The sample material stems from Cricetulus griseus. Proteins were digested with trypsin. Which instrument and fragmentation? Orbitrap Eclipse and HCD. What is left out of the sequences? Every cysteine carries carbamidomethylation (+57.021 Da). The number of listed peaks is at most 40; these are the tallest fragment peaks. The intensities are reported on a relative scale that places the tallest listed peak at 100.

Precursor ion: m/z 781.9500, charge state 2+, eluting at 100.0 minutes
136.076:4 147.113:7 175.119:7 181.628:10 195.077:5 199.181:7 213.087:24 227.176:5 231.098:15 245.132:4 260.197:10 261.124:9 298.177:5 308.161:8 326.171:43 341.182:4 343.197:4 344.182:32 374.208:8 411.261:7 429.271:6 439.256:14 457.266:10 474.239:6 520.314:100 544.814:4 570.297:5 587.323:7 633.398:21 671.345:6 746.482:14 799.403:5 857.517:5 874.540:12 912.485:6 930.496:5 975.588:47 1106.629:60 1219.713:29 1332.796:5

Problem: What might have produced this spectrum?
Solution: ETIIMTQILPYIK
Chance of being right: 99%
Lower-ranked matches: nothing close

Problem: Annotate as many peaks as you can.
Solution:
520.314: y4
1106.629: y9
975.588: y8
326.171: b3-H2O
344.182: b3
1219.713: y10
213.087: b2-H2O
633.398: y5
231.098: b2
439.256: b4-H2O
746.482: y6
874.540: y7
457.266: b4
260.197: y2
261.124: int PY
374.208: int LPY
147.113: y1
199.181: int II-CO
474.239: int IMTQ
912.485: b8-H2O
671.345: b6-H2O
429.271: a4
570.297: b5-H2O
1332.796: y11
227.176: int II
930.496: b8
799.403: b7-H2O
857.517: y7-NH3
136.076: imm Y
544.814: y9-H2O++
245.132: int IM
343.197: int TQI

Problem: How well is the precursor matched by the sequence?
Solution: Theoretical m/z 781.9468; mass error +4.2 ppm.

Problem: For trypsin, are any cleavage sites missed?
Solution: None were missed.